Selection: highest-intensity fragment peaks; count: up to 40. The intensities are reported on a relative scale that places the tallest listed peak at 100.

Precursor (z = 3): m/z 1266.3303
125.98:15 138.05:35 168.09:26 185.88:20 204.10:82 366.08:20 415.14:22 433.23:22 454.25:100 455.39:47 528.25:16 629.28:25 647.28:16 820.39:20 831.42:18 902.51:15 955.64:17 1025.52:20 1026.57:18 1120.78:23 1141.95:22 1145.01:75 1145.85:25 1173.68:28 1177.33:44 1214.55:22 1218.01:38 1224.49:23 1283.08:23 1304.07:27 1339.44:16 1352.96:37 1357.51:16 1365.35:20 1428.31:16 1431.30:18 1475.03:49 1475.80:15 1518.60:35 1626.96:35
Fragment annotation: y4 (454.25), y10 (1025.52), y12 (1224.49), y13 (1352.96), y26^2 (1304.07), y27^2 (1339.44), y30^2 (1475.03), y31^2 (1518.60), b4 (433.23), b6 (647.28), b4-H2O (415.14), b5-H2O (528.25), b6-H2O (629.28), b8-H2O (831.42), b25-H2O^2 or b25-NH3^2 (1214.55)
Best match: TTETLTDSPSSAAATSKPAILSSQVQAQAQVTTAPPLK (0.90)
Elemental formula: C162H274N44O60
Precursor mass error: -1.3 ppm
Explained intensity: 38%
Bond coverage: 10 of 37
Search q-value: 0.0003
Protein: Protein piccolo (Pclo, Q9QYX7)
Species: Mus musculus
Order not shown by the fragments: T1-T4, L5-T6, P9-S11, A13-V25, A27-Q28, A29-A34, P35-K38

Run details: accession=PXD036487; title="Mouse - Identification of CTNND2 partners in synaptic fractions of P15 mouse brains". The sample originates from Mus musculus. Protein cleavage by trypsin. Spectra were acquired by HCD fragmentation; the instrument was Orbitrap Fusion. Fragment m/z values are accurate only to about 0.5.